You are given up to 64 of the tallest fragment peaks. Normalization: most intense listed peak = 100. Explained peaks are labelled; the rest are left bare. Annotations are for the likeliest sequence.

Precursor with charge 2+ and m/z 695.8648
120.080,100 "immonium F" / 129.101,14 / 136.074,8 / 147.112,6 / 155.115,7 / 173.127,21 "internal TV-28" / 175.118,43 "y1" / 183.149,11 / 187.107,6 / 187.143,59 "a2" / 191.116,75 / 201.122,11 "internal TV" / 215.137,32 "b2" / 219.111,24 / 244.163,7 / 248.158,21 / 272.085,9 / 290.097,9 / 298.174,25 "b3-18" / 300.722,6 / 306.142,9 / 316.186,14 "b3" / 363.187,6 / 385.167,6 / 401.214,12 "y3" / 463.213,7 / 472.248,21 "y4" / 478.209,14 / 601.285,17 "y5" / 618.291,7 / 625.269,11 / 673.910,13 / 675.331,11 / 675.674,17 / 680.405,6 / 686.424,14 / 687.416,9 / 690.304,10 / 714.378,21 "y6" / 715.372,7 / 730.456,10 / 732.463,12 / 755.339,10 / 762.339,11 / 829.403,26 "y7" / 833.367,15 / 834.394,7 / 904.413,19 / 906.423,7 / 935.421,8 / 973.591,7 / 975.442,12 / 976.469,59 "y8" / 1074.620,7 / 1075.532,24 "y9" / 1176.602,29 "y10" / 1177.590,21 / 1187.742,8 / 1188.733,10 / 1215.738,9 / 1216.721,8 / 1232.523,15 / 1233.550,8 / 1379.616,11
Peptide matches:
1. TLTVFDLEAPER [very high, 99%]
Chemical formula: C62H99N15O21
Calculated monoisotopic mass: 1389.7140 Da
Explained intensity: 48%
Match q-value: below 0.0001
Protein's organism: Caenorhabditis elegans
Measured neutral mass: 1389.715 Da
Residues whose order the peaks leave open: T1-L2, P10-E11

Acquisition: Sample origin: Caenorhabditis elegans. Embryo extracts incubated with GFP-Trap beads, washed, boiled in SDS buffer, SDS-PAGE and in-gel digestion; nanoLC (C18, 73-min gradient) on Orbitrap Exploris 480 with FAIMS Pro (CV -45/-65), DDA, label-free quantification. Sample conditions: material: embryos; treatment: heat stress (26 °C); extract: GFP-Trap immunoprecipitation. Proteolysis was carried out with trypsin. These are HCD spectra acquired on Orbitrap Exploris 480.